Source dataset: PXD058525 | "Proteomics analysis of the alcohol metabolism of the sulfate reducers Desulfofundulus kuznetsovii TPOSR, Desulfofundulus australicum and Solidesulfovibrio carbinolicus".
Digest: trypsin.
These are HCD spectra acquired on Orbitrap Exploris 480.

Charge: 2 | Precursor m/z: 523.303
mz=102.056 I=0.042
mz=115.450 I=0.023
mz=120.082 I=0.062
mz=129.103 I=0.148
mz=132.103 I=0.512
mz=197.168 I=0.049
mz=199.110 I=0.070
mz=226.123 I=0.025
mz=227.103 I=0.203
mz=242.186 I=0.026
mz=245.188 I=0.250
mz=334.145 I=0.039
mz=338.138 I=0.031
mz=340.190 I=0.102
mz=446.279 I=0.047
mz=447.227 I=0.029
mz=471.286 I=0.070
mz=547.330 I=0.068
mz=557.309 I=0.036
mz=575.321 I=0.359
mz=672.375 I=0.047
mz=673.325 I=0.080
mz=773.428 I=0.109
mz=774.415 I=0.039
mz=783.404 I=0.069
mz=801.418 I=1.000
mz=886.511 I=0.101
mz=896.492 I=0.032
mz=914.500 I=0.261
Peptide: KIGFEPELL
Reliability: high, 99%
Modifications: none; Formula: C50H80N10O14; Calculated mass: 1044.5855 Da; Protein: UDP-glucose 6-dehydrogenase (C3Y92_12650, A0A4P6I2H5); Measured neutral mass: 1044.591 Da; Peptide ends: one end was not made by the enzyme; Residues whose order the peaks leave open: K1-I2, G3-F4
Ion assignments: E immonium 102.06; F immonium 120.08; y1 132.10; int. EP-CO 199.11; int. EP 227.10; b2 242.19; y2 245.19; int. PEL 340.19; b4 446.28; int. IGFE 447.23; y4 471.29; a5 547.33; b5-H2O 557.31; b5 575.32; b6 672.38; a7 773.43; b7-H2O 783.40; b7 801.42; a8 886.51; b8-H2O 896.49; b8 914.50